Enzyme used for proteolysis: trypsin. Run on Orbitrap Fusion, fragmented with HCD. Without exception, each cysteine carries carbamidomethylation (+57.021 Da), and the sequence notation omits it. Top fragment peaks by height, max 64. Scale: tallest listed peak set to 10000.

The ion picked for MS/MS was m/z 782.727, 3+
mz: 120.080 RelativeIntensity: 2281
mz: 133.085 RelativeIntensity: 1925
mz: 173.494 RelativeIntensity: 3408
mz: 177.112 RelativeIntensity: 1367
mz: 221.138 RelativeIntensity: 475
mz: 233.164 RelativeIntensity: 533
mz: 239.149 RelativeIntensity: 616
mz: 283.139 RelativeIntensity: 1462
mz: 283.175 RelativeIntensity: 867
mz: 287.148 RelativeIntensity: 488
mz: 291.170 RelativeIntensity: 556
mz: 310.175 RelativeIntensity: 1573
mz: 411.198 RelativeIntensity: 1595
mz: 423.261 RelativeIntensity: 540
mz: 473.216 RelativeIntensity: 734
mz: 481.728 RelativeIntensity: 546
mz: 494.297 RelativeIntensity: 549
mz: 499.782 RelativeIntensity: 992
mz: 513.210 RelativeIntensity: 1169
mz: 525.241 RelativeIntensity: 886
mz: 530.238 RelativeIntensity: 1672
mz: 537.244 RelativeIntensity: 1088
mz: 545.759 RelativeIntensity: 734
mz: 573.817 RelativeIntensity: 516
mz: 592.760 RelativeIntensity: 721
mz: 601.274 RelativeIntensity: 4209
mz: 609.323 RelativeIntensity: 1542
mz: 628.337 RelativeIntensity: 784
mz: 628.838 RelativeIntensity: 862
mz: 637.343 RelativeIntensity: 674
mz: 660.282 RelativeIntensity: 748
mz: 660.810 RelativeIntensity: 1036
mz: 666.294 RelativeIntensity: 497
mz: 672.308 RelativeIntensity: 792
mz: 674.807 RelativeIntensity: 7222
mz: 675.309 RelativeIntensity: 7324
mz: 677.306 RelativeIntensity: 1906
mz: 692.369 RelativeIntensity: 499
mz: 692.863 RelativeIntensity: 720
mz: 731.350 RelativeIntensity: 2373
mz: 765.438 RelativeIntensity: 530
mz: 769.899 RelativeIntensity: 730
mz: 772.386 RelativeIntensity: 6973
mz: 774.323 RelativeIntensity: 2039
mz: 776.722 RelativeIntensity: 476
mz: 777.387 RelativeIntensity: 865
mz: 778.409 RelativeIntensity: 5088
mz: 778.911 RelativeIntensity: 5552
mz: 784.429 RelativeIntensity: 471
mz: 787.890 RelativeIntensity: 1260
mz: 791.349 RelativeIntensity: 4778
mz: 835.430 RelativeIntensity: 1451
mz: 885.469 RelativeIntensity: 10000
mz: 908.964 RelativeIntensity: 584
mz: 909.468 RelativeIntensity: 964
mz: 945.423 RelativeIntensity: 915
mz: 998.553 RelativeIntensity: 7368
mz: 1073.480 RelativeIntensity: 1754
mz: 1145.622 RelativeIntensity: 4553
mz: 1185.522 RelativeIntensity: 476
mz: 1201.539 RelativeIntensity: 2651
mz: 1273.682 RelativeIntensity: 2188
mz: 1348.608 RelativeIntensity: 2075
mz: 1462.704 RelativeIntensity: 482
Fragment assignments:
| m/z | ion |
|---|---|
| 310.175 | y2 |
| 423.261 | y3 |
| 494.297 | y4 |
| 609.323 | y5 |
| 772.386 | y6 |
| 885.469 | y7 |
| 998.553 | y8 |
| 499.782 | y8^2 |
| 1145.622 | y9 |
| 1273.682 | y10 |
| 637.343 | y10^2 |
| 778.409 | y13^2 |
| 835.430 | y14^2 |
| 908.964 | y15^2 |
| 530.238 | b6 |
| 677.306 | b7 |
| 791.349 | b8 |
| 945.423 | b10 |
| 1073.480 | b11 |
| 1201.539 | b12 |
| 1348.608 | b13 |
| 628.337 | y10-H2O^2 |
| 692.369 | y11-H2O^2 |
| 692.863 | y11-NH3^2 |
| 769.899 | y13-NH3^2 |
| 513.210 | b6-NH3 |
| 660.282 | b7-NH3 |
| 774.323 | b8-NH3 |
| 776.722 | prec-H2O^3 |
| 283.139 | int(PGQ) |
| 411.198 | int(PGQQ) |
| 120.080 | imm. F |
| 628.838 | y10-H2O^2 isotope |
| 778.911 | y13^2 isotope |
| 909.468 | y15^2 isotope |
Candidate peptides:
* MGAGNVFNPGQQFILYDAIYK - 99%
Modified residues: none | Elemental formula: C109H160N26O30S | Calculated mass: 2345.1514 Da | Explained intensity: 65% | Cleavages seen: 13 of 20 | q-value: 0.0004 | Observed mass: 2345.159 Da | Stretches of unproven order: M1-V6, P9-G10, Y20-K21